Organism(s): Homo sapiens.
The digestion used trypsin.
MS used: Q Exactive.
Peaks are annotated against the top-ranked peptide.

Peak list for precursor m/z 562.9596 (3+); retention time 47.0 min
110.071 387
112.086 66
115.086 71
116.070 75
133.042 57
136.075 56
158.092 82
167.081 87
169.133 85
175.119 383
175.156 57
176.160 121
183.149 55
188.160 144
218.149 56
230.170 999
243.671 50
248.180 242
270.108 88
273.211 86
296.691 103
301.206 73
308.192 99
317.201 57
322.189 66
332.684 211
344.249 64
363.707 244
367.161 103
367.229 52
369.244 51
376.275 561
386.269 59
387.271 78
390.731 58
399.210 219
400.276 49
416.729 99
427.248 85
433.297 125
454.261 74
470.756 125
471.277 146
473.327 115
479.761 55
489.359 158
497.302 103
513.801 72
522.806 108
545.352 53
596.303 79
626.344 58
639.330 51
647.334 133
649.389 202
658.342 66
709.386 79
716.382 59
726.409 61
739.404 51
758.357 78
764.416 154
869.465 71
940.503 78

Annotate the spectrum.
112.086 (imm(R-NH3)); 133.042 (imm(C(cam))); 230.170 (intact tag); 322.189 (b3++); 363.707 (b4-H3PO4++); 376.275 (y1); 386.269 (b1); 470.756 (b6-H3PO4++); 489.359 (y2); 497.302 (b2-NH3); 626.344 (b3-NH3); 649.389 (y3); 726.409 (b4-H3PO4); 764.416 (y4); 940.503 (b6-H3PO4)

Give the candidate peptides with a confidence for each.
* [+229.1629]-RQET[+79.9663]VDC[+57.0215]LK[+229.1629] - 0.99

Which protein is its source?
Calcium/calmodulin-dependent protein kinase type II subunit delta (CAMK2D, Q13557), residues 284 to 292; number of other genes with the same peptide: 1.

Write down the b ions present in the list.
b1 and b3.